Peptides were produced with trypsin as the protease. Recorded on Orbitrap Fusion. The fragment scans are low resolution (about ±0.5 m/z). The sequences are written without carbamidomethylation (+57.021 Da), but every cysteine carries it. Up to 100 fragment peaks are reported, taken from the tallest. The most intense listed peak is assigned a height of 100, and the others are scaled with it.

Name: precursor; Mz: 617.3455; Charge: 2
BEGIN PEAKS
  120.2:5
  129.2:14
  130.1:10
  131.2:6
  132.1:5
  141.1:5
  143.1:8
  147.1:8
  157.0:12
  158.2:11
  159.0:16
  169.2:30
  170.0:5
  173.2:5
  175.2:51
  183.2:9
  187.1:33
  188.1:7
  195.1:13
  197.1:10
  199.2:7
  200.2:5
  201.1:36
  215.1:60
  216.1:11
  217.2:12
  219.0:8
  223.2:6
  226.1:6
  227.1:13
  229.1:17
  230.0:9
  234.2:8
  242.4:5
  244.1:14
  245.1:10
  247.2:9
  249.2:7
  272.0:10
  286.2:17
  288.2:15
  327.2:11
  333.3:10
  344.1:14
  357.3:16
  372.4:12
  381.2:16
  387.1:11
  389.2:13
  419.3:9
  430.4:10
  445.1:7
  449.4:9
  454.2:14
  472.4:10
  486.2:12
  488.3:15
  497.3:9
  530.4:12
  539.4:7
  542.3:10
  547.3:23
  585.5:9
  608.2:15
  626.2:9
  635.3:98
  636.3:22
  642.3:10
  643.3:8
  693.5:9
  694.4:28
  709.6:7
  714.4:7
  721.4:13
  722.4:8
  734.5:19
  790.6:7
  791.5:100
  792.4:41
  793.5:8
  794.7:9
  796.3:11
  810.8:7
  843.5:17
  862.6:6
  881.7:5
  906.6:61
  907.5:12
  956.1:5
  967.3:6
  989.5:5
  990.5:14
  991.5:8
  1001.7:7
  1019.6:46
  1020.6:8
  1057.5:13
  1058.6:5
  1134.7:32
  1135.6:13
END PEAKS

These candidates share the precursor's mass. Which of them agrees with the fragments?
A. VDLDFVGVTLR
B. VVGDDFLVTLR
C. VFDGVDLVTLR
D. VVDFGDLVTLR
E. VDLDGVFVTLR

The answer is VDLDGVFVTLR, option E. Compare the matched b and y ions: 10 for A, 7 for B, 7 for C, 7 for D and 12 for E.

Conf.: very strong
Peaks accounted for: y7 791.5, y5 635.3, y8 906.6, b2 215.1, y1 175.2, y9 1019.6, y7 13C 792.4, a2 187.1, y10 1134.7, y5 13C 636.3, y6 734.5, y2 288.2, y4 488.3, y3 389.2, y10 13C 1135.6, y8 13C 907.5, b2-H2O 197.1, y9 13C 1020.6, y9-H2O 1001.7, immonium F 120.2